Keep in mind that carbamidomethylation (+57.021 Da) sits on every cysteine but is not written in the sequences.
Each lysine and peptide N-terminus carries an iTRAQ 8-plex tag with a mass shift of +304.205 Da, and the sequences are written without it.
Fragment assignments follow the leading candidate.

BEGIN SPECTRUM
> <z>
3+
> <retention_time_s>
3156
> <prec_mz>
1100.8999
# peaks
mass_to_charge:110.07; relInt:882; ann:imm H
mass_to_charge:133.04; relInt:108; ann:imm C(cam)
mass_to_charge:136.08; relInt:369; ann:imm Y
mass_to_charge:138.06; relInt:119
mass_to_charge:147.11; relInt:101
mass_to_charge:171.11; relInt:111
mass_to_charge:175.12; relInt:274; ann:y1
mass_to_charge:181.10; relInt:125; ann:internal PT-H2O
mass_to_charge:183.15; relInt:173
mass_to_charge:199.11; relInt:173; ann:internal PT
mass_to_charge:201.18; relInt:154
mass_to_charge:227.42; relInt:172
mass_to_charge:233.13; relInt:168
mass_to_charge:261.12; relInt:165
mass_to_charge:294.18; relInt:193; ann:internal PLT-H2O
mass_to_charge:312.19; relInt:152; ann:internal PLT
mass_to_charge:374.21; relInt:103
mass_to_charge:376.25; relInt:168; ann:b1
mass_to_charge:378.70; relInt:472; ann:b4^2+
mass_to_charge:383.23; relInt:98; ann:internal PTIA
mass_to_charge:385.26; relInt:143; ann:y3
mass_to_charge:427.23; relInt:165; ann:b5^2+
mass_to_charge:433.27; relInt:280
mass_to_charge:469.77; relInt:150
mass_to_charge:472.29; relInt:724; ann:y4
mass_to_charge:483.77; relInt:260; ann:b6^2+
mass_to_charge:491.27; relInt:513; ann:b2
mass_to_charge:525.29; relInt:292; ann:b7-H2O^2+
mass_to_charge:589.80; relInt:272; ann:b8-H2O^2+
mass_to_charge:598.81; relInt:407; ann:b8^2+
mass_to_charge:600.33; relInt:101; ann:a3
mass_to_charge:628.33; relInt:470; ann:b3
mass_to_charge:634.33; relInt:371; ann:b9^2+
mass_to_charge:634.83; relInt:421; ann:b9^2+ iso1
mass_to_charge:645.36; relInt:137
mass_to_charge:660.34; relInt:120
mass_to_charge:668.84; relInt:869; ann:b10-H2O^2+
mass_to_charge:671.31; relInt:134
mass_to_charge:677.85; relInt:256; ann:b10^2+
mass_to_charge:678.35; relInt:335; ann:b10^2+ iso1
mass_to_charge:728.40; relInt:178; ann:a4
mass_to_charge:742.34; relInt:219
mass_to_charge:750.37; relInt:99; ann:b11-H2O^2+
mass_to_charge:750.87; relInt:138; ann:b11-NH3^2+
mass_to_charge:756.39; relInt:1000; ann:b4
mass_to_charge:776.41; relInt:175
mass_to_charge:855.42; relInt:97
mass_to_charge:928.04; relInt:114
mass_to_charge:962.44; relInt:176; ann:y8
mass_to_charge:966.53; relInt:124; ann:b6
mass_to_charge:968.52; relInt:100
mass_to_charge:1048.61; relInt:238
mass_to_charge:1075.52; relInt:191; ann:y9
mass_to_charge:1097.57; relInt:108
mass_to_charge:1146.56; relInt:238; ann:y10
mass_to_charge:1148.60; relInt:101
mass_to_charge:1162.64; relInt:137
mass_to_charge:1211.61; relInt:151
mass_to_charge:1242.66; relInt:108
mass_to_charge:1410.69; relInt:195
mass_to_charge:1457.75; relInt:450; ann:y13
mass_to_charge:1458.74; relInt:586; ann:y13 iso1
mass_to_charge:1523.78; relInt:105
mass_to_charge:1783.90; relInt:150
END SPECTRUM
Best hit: ADHQPLTEASYVNLPTIALCNTDSPLR
Certainty: 99%
PTMs: only the fixed ones | Theoretical neutral mass: 3299.6763 Da | Error: +0.5 ppm | Cleavages seen: 16 of 26 | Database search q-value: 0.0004 | Order taken from the database: T7-E8, Y11-L14, P15-I17, C20-D23, P25-L26

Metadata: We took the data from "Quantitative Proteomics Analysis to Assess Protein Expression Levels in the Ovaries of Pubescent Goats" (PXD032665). Sample: Capra hircus. The sample: strain: Anhui white goat; material: ovary; itraq mix: prepubertal and pubertal ovaries. The proteins had been digested by trypsin. The mass spectrometer was Q Exactive HF.